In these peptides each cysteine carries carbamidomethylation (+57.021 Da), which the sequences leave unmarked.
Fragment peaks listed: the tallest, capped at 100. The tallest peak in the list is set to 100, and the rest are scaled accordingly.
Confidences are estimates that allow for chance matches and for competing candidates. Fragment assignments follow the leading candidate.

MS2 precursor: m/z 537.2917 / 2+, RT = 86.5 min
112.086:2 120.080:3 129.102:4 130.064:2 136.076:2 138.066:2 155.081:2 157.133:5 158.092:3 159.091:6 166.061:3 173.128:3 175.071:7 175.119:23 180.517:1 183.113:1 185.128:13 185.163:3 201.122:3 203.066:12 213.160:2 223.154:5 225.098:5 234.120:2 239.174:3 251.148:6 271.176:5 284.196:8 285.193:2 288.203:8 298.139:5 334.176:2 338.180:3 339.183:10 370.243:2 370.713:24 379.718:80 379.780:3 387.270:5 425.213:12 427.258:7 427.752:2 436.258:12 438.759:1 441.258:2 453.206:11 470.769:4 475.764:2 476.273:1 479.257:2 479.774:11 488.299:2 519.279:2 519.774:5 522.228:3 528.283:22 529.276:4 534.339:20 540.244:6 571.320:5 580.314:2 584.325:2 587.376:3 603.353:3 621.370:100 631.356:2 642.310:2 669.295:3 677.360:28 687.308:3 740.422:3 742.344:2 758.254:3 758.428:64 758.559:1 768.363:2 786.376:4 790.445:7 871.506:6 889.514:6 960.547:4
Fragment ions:
- y1 +R, 175.119
- y2 +L, 288.203
- y3 +V, 387.270
- y7, 871.506
- y7++, 436.258
- y8++ +S, 479.774
- b2 +DS, 203.066
- b6, 687.308
- b7 +V, 786.376
- y1-NH3, 158.092
- y2-NH3, 271.176
- y3-NH3, 370.243
- y7-H2O++, 427.258
- y7-NH3++, 427.752
- y8-H2O++, 470.769
- b6-H2O, 669.295
- b7-H2O, 768.363
- a2, 175.071
- p-H2O++, 528.283
- imm. R-NH3, 112.086
Best hit: DSEELLVLR
How sure: low

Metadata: This one is from Cricetulus griseus. Cleaved with trypsin. Setup: Orbitrap Eclipse, HCD.